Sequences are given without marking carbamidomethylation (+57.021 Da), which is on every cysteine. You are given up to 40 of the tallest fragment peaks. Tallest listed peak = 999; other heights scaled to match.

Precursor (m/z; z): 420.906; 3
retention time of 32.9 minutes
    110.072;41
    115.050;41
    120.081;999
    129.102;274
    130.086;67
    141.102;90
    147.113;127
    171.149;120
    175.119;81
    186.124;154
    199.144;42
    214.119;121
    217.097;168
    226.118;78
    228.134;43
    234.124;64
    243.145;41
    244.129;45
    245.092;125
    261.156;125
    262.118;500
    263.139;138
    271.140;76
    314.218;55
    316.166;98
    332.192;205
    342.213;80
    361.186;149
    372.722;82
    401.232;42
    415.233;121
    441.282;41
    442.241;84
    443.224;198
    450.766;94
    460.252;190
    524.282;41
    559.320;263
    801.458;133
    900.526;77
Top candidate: FNVVK[+114.0429]VQANK (0.99)
Modified residues: a diglycine remnant of ubiquitin on K5 | Elemental formula: C56H93N17O16 | Theoretical neutral mass: 1259.6986 Da | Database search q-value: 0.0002 | Protein match: 40s ribosomal protein s11 (A0A0F7SWC9) | Location: 238-247 | Organism: Phaffia rhodozyma | Neutral mass: 1259.696 Da | Order taken from the database: F1-N2
Assignments:
120.081 immonium F
262.118 b_2
129.102 y_1-18
559.320 y_5
332.192 y_3
443.224 b_4-17
460.252 b_4
186.124 internal NV-28
361.186 b_3
801.458 b_6
147.113 y_1
261.156 y_2
245.092 b_2-17
415.233 precursor-17^3+
214.119 internal NV
171.149 internal VV-28
450.766 y_7^2+
442.241 b_4-18
342.213 internal VK[+114.0429]
900.526 y_7
130.086 y_1-17
234.124 a_2
314.218 internal VK[+114.0429]-28
244.129 y_2-17
228.134 internal VQ
401.232 b_6^2+
199.144 internal VV
441.282 internal VVK[+114.0429]
243.145 y_2-18

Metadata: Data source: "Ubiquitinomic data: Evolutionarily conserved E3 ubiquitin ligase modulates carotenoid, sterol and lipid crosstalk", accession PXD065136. Origin (species): Phaffia rhodozyma. Sample details: strain: CBS 6938; material: cells; time: 12 h culture; extract: K-ε-GG ubiquitin remnant peptide enrichment. The sample was digested using trypsin. Fragmentation was carried out by HCD, with Q Exactive HF-X as the instrument.